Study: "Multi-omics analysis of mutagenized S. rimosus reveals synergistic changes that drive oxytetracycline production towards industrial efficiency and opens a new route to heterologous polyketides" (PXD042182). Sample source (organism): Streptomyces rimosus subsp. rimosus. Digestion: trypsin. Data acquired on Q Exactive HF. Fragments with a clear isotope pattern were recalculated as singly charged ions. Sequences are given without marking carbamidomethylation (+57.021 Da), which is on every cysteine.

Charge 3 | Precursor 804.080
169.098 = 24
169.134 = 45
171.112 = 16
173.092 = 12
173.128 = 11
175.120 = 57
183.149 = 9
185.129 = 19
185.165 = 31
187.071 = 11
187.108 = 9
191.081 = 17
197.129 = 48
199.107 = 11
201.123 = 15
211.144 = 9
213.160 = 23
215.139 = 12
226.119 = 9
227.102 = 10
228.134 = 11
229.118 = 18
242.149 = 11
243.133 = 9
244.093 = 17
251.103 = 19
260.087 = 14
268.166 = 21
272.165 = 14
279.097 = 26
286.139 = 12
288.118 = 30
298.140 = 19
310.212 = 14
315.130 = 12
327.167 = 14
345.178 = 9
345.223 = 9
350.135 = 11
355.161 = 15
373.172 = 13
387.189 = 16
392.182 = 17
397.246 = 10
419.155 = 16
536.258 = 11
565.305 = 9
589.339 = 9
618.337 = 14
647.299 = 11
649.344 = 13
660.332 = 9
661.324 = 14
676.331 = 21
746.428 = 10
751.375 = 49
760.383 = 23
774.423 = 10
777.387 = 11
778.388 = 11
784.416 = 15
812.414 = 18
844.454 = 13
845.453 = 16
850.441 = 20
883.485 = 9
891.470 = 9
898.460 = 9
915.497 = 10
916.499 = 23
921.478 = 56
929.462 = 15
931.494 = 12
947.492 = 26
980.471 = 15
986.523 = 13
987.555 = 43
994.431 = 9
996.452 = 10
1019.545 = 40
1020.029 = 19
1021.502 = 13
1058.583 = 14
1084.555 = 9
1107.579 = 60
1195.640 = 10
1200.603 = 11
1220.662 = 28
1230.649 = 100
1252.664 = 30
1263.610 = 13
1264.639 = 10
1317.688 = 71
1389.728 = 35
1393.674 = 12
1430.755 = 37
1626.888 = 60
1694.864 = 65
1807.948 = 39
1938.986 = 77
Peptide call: GDSLVMLAAYHGHADTVAALLER (0.99)
Modified residues: none
Chemical formula: C105H168N30O33S
Calculated monoisotopic mass: 2409.2111 Da
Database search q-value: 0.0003
Protein: Ankyrin repeats (3 copies) (SRIMR7_16680, A0ABY3Z0K8)
Residues: 58-80
Taxon: Streptomyces rimosus
Observed mass: 2409.218 Da
Fragment ions: y18+ (1938.986) | y16+ (1694.864) | y1+ (175.120) | y9+ (987.555) | y19++ (1019.545) | y17+ (1807.948) | y13+ (1389.728) | int(ADT) (288.118) | y12+ (1252.664) | y15++ (812.414) | int(ADTV) (387.189) | b4-H2O+ (355.161) | b3+ (260.087) | y10+ (1058.583) | b4+ (373.172) | b10+ (1021.502) | int(VAA) (242.149) | y11+ (1195.640) | a4+ (345.178)